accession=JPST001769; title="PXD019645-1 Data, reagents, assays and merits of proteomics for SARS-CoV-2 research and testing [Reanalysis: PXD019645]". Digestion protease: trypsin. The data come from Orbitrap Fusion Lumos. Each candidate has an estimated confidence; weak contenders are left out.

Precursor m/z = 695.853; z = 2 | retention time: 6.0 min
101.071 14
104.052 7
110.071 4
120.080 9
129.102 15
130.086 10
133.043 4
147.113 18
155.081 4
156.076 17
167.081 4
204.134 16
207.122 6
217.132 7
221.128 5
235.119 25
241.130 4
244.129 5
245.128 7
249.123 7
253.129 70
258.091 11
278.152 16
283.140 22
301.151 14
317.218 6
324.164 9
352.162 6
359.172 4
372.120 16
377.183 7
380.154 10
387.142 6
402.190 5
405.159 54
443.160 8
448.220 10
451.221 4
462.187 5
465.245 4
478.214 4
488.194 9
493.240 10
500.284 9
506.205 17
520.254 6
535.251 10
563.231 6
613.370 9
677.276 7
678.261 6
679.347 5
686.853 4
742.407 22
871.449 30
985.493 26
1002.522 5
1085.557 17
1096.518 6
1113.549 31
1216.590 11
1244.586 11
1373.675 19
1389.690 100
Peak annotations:
y_1: 147.113
y_2: 278.152
y_4: 520.254
b_4: 500.284
b_5: 613.370
b_6: 742.407
b_7: 871.449
b_8: 985.493
b_9: 1113.549
b_10: 1244.586
y_1-H2O: 129.102
y_1-NH3: 130.086
b_2-NH3: 241.130
b_9-NH3: 1096.518
a_9: 1085.557
a_10: 1216.590
parent-H2O 2+: 686.853
immonium Q: 101.071
immonium M: 104.052
Shortlist:
#1 TRLELEENQMK (99%)
Mods: none
Molecular formula: C57H99N17O21S
Intensity explained: 31%
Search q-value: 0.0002